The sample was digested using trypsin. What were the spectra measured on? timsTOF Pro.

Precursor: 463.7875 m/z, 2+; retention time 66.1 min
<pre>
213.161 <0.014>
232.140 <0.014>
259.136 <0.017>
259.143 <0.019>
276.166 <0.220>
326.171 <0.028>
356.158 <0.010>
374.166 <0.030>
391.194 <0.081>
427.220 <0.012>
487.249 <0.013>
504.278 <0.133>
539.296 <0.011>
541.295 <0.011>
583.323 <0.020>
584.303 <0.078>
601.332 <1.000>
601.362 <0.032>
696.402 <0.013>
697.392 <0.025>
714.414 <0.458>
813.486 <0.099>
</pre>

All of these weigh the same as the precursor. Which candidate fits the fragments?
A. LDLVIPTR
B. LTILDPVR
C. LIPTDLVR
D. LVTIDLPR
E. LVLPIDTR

The answer is LVLPIDTR, option E. The b and y ion matches total 2 for A, 1 for B, 1 for C, 3 for D and 7 for E.

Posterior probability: 99%
Peak assignments: b2 at 213.161, y2-NH3 at 259.143, y2 at 276.166, PID internal at 326.171, y3-NH3 at 374.166, y3 at 391.194, PIDT internal at 427.220, y4-NH3 at 487.249, y4 at 504.278, y5-H2O at 583.323, y5-NH3 at 584.303, y5 at 601.332, y6-H2O at 696.402, y6-NH3 at 697.392, y6 at 714.414, y7 at 813.486